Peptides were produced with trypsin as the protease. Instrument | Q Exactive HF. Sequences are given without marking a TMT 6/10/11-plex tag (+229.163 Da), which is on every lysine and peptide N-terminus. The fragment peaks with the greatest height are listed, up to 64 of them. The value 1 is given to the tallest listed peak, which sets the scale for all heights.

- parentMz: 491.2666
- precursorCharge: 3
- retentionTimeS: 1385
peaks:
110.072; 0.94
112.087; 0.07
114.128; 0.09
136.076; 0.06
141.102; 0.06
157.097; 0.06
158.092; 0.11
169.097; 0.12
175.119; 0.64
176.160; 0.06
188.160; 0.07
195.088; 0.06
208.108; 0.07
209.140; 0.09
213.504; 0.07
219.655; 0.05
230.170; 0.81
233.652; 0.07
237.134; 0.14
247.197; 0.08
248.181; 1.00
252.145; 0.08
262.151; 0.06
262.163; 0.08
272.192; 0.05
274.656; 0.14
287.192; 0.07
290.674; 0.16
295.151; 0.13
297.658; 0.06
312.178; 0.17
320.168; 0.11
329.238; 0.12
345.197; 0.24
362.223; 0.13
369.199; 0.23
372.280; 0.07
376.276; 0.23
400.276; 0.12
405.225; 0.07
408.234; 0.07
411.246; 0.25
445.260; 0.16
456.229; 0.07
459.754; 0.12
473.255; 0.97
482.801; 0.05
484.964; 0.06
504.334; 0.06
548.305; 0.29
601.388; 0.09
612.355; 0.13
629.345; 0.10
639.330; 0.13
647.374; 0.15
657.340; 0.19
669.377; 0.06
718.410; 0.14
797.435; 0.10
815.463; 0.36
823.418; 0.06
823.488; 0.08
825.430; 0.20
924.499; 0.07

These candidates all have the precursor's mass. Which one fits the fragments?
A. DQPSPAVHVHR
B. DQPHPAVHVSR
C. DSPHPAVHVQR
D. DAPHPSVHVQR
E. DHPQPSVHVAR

Select A (DQPSPAVHVHR).

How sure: 99%
Assigned peaks:
m/z 473.26: b2
m/z 110.07: imm H
m/z 230.17: tag ion
m/z 175.12: y1
m/z 815.46: y7
m/z 548.31: y4
m/z 411.25: y3
m/z 345.20: b1
m/z 825.43: b6
m/z 657.34: b4
m/z 312.18: y2
m/z 445.26: a2
m/z 647.37: y5
m/z 237.13: internal-VH
m/z 274.66: y4(2+)
m/z 718.41: y6
m/z 295.15: y2-17
m/z 639.33: b4-18
m/z 169.10: internal-PA
m/z 158.09: y1-17
m/z 797.44: a6
m/z 629.35: a4
m/z 209.14: internal-VH-28
m/z 456.23: b2-17
m/z 112.09: imm R-17
m/z 408.23: y7(2+)
m/z 924.50: b7
m/z 405.23: internal-PAVH
m/z 141.10: internal-PA-28